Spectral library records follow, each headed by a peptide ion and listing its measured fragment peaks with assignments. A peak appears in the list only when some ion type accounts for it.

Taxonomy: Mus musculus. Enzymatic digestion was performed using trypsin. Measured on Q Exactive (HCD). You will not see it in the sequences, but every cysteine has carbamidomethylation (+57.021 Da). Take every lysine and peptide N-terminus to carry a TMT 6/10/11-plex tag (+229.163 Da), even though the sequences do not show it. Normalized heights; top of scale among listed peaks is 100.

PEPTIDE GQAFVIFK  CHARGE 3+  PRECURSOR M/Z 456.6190
{120.081, 100} imm(F)
{230.170, 24} tag ion
{262.175, 2} y2²⁺
{287.191, 5} b1
{376.275, 49} y1
{387.254, 6} a2
{415.249, 35} b2
{458.291, 19} a3
{468.276, 5} b3-H2O
{486.286, 77} b3
{523.343, 69} y2
{605.359, 25} a4
{633.354, 65} b4
{636.427, 21} y3
{704.427, 8} a5
{732.421, 19} b5
{735.495, 5} y4
Reliability: 0.99

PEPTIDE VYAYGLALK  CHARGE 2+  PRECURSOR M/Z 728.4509
{136.075, 11} imm(Y)
{230.170, 100} tag ion
{301.243, 31} a1
{329.238, 39} b1
{376.275, 39} y1
{464.306, 5} a2
{489.359, 18} y2
{492.300, 28} b2
{535.343, 5} a3
{560.396, 18} y3
{563.337, 26} b3
{673.479, 5} y4
{698.404, 4} a4
{726.398, 11} b4
{730.500, 17} y5
{783.422, 18} b5
{868.510, 6} a6
{893.563, 12} y6
{896.506, 14} b6
{964.600, 10} y7
{967.542, 16} b7
{1080.627, 4} b8
{1127.663, 14} y8
Reliability: 0.99

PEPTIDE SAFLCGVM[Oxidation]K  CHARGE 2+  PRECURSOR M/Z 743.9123
{230.170, 72} tag ion
{289.206, 6} a1
{317.201, 15} b1
{360.243, 7} a2
{376.275, 24} y1
{388.238, 17} b2
{459.311, 16} y2-CH4SO
{507.312, 9} a3
{535.307, 24} b3
{615.401, 11} y4-CH4SO
{648.390, 15} b4
{711.910, 100} precursor-CH4SO²⁺
{775.431, 15} y5-CH4SO
{780.426, 5} a5
{808.420, 9} b5
{865.442, 11} b6
{888.515, 8} y6-CH4SO
{936.515, 18} a7
{964.510, 10} b7
{1035.585, 6} y7-CH4SO
Reliability: 0.99